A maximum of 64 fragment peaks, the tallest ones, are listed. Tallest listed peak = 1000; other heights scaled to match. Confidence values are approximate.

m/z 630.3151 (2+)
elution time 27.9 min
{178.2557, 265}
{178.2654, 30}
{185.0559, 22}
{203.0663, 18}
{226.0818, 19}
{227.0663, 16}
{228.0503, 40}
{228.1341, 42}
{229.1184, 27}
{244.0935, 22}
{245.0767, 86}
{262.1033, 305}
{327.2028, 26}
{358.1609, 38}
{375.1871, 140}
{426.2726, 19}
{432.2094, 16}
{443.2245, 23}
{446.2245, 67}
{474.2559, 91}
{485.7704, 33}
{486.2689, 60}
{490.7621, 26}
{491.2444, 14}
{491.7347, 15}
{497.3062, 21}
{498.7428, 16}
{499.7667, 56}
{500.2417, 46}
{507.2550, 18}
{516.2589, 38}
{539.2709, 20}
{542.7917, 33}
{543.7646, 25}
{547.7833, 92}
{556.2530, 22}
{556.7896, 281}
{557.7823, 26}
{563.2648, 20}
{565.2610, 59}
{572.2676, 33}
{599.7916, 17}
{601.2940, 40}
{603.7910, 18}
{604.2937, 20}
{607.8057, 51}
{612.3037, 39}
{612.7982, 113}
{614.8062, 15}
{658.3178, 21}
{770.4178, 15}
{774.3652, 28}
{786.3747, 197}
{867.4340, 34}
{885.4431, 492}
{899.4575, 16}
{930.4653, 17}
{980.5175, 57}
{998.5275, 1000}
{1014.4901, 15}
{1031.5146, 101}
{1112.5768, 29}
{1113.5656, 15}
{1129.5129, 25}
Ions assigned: 262.1033 = y2 +NE | 375.1871 = y3 +I | 474.2559 = y4 +V | 774.3652 = y7 +DGQ | 930.4653 = y8 +R | 1031.5146 = y9 +T | 516.2589 = y9++ | 229.1184 = b2 +VE | 486.2689 = b4 +TR | 601.2940 = b5 +D | 658.3178 = b6 +G | 786.3747 = b7 +Q | 885.4431 = b8 +V | 443.2245 = b8++ | 998.5275 = b9 +I | 499.7667 = b9++ | 1112.5768 = b10 +N | 556.7896 = b10++ | 244.0935 = y2-H2O | 245.0767 = y2-NH3 | 358.1609 = y3-NH3 | 1014.4901 = y9-NH3 | 507.2550 = y9-H2O++ | 572.2676 = y10-NH3++ | 867.4340 = b8-H2O | 980.5175 = b9-H2O | 490.7621 = b9-H2O++ | 547.7833 = b10-H2O++ | 228.1341 = QV internal | 327.2028 = VIN internal
First choice: VETRDGQVINE (99%)
Monoisotopic mass: 1258.6153 Da | Precursor mass error: +0.2 ppm | Protein match: Vimentin (VIM, P08670) | Precursor neutral mass: 1258.616 Da | Order not shown by the fragments: V1-E2

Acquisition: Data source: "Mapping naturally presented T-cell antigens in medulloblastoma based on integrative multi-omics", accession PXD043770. Biological source: Homo sapiens. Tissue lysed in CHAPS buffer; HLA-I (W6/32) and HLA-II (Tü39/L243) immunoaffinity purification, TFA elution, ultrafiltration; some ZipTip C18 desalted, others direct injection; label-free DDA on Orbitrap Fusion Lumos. Keep in mind that nobody digested this sample with a protease before measuring it. Fragmentation: CID; instrument: Orbitrap Fusion Lumos.